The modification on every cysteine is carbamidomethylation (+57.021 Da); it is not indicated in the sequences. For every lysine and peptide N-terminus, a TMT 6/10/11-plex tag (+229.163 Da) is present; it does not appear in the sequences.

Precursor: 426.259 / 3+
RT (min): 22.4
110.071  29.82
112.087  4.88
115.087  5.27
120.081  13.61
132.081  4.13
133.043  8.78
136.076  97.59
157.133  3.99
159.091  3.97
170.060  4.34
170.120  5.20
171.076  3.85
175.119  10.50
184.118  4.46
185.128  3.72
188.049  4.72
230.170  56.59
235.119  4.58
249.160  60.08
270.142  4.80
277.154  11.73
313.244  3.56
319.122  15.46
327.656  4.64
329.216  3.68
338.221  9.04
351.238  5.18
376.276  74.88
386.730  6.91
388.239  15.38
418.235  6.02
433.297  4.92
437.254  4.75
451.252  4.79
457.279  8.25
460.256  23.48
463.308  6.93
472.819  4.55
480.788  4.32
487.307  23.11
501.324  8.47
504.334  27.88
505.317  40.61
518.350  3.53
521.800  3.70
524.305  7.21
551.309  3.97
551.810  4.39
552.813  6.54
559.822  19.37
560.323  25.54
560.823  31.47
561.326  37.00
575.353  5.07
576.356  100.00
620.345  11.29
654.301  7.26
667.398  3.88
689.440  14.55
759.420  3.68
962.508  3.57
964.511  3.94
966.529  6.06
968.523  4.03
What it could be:
  SALRDEK (confidence 0.99)
Mods: only the fixed ones | Matched intensity: 27% | Backbone bonds with an ion: 6 of 6 | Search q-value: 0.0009 | Protein: Acyl-coenzyme A thioesterase 2, mitochondrial (Acot2, Q9QYR9) | Species: Mus musculus
Peak identities:
376.276 y1
505.317 y2
620.345 y3
480.788 y6²⁺
388.239 b2
501.324 b3
329.216 b4²⁺
386.730 b5²⁺
451.252 b6²⁺
487.307 y2-H2O
759.420 y4-NH3
112.087 Imm-R-NH3
230.170 tag ion

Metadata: The sample was prepared from Mus musculus. Conditions of this sample: strain: C57BL/6N; sex: male and female mixed in TMT set. Digestion enzyme: trypsin. Measured on Orbitrap Exploris 240 (HCD).